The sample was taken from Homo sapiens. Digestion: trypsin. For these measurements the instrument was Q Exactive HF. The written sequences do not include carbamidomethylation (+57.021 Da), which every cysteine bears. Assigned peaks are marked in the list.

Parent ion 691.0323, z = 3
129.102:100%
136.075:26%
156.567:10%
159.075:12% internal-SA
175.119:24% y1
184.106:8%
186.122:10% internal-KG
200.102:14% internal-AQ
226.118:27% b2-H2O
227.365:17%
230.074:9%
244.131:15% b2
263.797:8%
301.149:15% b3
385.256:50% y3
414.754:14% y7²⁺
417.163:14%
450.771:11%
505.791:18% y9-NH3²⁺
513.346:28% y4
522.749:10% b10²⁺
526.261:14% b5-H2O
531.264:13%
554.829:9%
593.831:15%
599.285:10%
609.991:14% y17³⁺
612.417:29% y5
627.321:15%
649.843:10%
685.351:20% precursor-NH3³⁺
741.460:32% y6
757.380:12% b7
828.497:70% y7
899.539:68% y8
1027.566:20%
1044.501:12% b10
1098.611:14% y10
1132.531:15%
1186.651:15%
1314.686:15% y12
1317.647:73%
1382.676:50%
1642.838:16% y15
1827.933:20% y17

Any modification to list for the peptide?
No modifications to list.

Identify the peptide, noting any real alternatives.
DKGKDNVESAQASEVKPLR
Probability correct: 98%